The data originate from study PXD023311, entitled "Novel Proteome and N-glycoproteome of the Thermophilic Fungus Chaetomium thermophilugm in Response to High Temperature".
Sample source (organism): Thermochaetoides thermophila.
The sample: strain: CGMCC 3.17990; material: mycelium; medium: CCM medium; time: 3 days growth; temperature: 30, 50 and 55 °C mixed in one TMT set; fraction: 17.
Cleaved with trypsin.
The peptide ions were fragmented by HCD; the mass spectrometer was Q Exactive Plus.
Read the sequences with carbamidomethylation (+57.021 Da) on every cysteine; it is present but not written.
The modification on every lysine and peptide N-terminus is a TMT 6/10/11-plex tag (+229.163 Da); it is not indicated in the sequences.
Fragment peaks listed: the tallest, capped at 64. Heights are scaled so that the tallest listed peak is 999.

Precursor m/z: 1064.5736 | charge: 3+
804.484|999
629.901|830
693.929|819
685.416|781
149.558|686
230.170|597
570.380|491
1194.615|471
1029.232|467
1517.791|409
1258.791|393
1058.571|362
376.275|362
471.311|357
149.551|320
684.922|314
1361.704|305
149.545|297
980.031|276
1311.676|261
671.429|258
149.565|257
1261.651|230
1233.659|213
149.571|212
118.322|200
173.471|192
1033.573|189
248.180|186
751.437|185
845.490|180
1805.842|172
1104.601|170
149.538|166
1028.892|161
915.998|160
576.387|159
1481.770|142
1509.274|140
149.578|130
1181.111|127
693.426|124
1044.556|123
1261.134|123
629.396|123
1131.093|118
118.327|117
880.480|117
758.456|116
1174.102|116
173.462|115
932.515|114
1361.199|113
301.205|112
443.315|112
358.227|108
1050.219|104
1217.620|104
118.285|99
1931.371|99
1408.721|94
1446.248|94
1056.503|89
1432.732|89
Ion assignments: 376.275 = y1, 576.387 = y3, 804.484 = y5, 1258.791 = y7, 629.901 = y7^2+, 693.929 = y8^2+, 751.437 = y9^2+, 880.480 = y11^2+, 915.998 = y12^2+, 980.031 = y14^2+, 1044.556 = y15^2+, 1174.102 = y18^2+, 1217.620 = y19^2+, 1261.134 = y20^2+, 1311.676 = y21^2+, 1361.199 = y22^2+, 1446.248 = y24^2+, 301.205 = b1, 358.227 = b2, 471.311 = b3, 570.380 = b4, 671.429 = b5, 758.456 = b6, 845.490 = b7, 932.515 = b8, 1033.573 = b9, 1104.601 = b10, 1233.659 = b11, 1361.704 = b13, 1432.732 = b14, 1805.842 = b17, 1194.615 = b20^2+, 1408.721 = b24^2+, 684.922 = y8-18^2+, 685.416 = y8-17^2+, 443.315 = a3, 1058.571 = prec-18^3+, 230.170 = whole tag
Candidate: AGLVTSSSTAEGAAEEDQPKPMSLK (0.99)
Modifications: only the fixed ones
Intensity explained: 67%
Bond coverage: 19 of 24
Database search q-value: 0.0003
Observed mass: 3190.699 Da